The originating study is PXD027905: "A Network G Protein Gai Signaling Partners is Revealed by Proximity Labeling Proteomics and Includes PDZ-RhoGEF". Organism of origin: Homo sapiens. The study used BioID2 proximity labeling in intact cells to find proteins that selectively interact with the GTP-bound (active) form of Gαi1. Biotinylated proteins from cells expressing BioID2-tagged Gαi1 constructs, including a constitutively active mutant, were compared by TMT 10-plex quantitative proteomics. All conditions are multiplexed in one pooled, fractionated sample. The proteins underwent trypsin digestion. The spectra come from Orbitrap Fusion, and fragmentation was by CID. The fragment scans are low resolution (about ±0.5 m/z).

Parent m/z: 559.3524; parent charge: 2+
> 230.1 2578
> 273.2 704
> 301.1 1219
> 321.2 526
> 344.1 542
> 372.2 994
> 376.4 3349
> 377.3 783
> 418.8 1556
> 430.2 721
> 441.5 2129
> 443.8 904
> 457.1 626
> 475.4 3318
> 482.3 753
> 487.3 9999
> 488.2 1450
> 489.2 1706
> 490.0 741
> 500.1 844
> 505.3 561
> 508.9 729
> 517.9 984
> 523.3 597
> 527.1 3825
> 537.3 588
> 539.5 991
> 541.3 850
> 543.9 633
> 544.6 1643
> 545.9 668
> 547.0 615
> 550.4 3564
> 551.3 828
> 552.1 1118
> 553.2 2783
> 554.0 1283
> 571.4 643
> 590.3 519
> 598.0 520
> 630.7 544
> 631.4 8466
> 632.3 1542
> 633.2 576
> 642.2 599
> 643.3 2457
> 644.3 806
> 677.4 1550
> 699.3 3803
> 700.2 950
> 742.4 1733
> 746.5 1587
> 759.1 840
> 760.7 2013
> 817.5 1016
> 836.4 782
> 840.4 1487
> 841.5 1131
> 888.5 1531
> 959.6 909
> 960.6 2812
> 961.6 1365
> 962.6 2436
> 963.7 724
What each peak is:
273.2,a1
301.1,b1
372.2,b2
376.4,y1
377.3,y1 M+1
475.4,y2
487.3,b3
488.2,b3 M+1
550.4,precursor-H2O^2
631.4,y4
632.3,y4 M+1
643.3,b5
644.3,b5 M+1
742.4,b6
746.5,y5
817.5,y6
First choice: [TMT6plex]-AADGVVK[TMT6plex]
Assignment confidence: 0.99
Elemental formula: C44[13C]8H90N10[15N]2O14
Precursor mass error: -0.5 ppm
Backbone bonds with an ion: 5 of 6
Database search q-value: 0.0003
Source protein: Msx2-interacting protein (SPEN, Q96T58)
Residues: 3212-3218
Organism: Homo sapiens
Precursor neutral mass: 1116.690 Da